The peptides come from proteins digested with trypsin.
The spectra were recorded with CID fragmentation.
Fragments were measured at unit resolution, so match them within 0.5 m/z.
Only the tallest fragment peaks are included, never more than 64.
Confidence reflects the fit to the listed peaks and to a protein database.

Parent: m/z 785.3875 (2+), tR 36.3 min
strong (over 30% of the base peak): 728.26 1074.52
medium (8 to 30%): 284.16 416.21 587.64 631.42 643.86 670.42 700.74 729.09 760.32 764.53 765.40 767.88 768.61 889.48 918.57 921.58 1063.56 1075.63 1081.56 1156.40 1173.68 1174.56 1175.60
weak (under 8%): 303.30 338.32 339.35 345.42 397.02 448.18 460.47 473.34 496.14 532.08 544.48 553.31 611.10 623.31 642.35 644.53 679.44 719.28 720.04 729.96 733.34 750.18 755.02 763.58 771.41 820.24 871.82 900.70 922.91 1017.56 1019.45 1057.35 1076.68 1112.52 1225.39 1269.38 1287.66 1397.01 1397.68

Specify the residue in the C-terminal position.
Arginine [R].

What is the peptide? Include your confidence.
* DPAIVGQEHYDVAR (prob. 99%)

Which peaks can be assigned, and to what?
284.16	b3+
553.31	b6+
587.64	y10++
623.31	y5+
643.86	y11++
670.42	y12-H2O++
679.44	y12++
728.26	y13++
760.32	y6+
889.48	y7+
1017.56	y8+
1074.52	y9+
1075.63	y9+ isotope
1173.68	y10+
1174.56	y10+ isotope

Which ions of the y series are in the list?
y5, y6, y7, y8, y9, y10, y11, y12 and y13.

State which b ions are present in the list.
b3 and b6.

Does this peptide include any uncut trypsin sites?
It has none.